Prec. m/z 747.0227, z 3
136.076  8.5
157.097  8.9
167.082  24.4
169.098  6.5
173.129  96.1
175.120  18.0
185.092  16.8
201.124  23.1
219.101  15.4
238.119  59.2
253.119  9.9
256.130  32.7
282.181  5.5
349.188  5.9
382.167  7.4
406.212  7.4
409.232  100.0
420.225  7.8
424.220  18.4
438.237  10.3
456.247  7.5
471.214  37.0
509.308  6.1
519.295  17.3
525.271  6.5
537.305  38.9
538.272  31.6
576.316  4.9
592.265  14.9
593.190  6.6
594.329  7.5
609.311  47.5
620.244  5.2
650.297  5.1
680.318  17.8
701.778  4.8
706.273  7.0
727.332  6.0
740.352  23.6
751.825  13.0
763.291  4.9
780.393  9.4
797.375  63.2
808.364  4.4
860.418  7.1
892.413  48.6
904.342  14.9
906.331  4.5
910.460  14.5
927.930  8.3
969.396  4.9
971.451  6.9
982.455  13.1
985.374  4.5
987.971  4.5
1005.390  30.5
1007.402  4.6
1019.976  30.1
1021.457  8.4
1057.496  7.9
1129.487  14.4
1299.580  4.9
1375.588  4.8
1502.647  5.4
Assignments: y1 +R (175.12), y3 +PH (409.23), y4 +E (538.27), y5 +A (609.31), y6 +M (740.35), y7 +G (797.38), y8 +L (910.46), y9 +M[Oxidation] (1057.50), y14 (1502.65), y14++ (751.83), y15++ +L (808.36), y17++ +PA (892.41), y18++ +A (927.93), y19++ +S (971.45), y20++ +P (1019.98), y20+++ (680.32), b2 +SL (201.12), b5 +PSA (456.25), y17-CH4SO++ (860.42), y20-CH4SO++ (987.97), b5-H2O (438.24), a2 (173.13), int(PS-CO) (157.10), int(PS-H2O) (167.08), int(AP) (169.10), int(PS) (185.09), int(PSA-H2O) (238.12), int(PSA) (256.13), int(PAL) (282.18), int(PSAPA) (424.22), int(PALGGE) (525.27), int(PSAPAL) (537.31)
Candidate sequences:
1. SLPSAPALGGESDM[Oxidation]LGMAEPHR (confidence 0.99)
Modifications: oxidation on M14
Precursor mass error: +2.4 ppm
Explained intensity: 72%
Bonds covered: 14 of 21
Protein's organism: Homo sapiens
Neutral mass: 2238.046 Da

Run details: In terms of species, the sample is from Homo sapiens. Ion dissociation was performed by HCD.